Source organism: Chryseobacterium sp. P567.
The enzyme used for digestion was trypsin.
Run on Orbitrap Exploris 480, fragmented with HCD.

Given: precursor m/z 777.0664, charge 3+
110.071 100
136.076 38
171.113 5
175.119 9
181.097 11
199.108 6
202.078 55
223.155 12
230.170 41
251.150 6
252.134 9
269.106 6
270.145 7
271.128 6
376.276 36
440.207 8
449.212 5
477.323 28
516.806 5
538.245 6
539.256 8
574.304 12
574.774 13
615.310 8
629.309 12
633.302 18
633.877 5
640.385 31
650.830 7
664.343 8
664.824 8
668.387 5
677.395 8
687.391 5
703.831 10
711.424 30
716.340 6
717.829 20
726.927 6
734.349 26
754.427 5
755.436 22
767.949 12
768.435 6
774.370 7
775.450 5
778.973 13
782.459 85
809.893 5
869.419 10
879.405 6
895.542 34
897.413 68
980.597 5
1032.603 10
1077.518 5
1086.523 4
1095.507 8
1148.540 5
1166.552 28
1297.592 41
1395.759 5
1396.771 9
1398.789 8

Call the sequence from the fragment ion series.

Precursor m/z 777.0664 at 3+ works out to 2328.177 Da neutral mass.

Take water plus a proton (19.018) as the start and read the y series from the C-terminus:
y1 376.276: +357.258 = K(+229.16)
y2 477.323: +101.047 = T
y3 640.385: +163.062 = Y
y4 711.424: +71.039 = A
y5 782.459: +71.035 = A
y6 895.542: +113.083 = L/I
y7 1032.603: +137.061 = H
Step from the final y ion to the whole peptide (MH+): 1296.58 = residues left unassigned

b-ion series, N-terminus onward, starting at 1.007 (a proton):
b? 633.302: +632.295 = residues left unassigned
b? 734.349: +101.047 = T
b? 897.413: +163.064 = Y
b? 1095.507: +198.094 = possibly P + T
b? 1166.552: +71.045 = A
b? 1297.592: +131.040 = M

The steps fix {632.295}TY{198.094}AMHLAAYTK[+229.1629], where a mass stands for residues that they leave open. L stands for leucine or isoleucine, which have the same mass.

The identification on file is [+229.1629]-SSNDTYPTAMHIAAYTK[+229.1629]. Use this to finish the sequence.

[+229.1629]-SSND weighs 632.297, for the gap of 632.295.
PT weighs 198.100, for the gap of 198.094.
Its calculated mass is 2328.183 Da, and the precursor gives 2328.177.

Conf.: secure
Peak identities:
mz,ion
110.071,H immonium
136.076,Y immonium
171.113,int. PT-28
181.097,int. PT-18
199.108,int. PT
223.155,int. HI-28
230.170,tag ion
251.150,int. HI
252.134,int. PTA-18
269.106,int. MH
270.145,int. PTA
376.276,y1
477.323,y2
516.806,y7^2+
538.245,int. PTAMH
633.302,b4
640.385,y3
711.424,y4
716.340,b5-18
717.829,b11^2+
734.349,b5
774.370,b12^2+
782.459,y5
809.893,b13^2+
869.419,a6
879.405,b6-18
895.542,y6
897.413,b6
1032.603,y7
1095.507,b8
1148.540,b9-18
1166.552,b9
1297.592,b10